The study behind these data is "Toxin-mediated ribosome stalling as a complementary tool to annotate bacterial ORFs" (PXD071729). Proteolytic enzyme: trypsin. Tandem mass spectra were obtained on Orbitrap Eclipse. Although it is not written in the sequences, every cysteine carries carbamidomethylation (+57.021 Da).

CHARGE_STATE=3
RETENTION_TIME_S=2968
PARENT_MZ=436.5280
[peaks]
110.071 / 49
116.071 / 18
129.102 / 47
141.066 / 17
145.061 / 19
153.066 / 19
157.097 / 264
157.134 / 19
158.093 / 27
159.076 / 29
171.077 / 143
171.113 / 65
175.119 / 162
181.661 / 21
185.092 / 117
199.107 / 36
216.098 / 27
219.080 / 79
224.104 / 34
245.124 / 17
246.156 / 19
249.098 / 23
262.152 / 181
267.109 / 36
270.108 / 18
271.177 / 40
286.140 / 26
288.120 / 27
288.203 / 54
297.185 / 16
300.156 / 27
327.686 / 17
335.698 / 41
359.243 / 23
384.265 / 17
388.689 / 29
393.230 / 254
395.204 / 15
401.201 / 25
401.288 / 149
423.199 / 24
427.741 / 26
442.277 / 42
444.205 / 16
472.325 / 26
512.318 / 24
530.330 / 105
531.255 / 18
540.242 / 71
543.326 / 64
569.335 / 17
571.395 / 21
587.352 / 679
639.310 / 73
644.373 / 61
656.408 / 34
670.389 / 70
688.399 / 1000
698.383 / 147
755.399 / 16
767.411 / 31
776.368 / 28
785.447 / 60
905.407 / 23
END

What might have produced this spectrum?
DMGVEHVYDSR - 99%

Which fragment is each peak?
110.071 imm(H), 158.093 y1-NH3, 175.119 y1, 219.080 a2, 245.124 y2-NH3, 262.152 y2, 388.689 y6²⁺, 444.205 y7-H2O²⁺, 531.255 y9²⁺, 540.242 y4, 639.310 y5, 776.368 y6, 905.407 y7
Likely also present: SPTGELLR (2+), giving 185.092 b2, 286.140 b3, 288.203 y2, 401.288 y3, 530.330 y4, 587.352 y5, 688.399 y6, 785.447 y7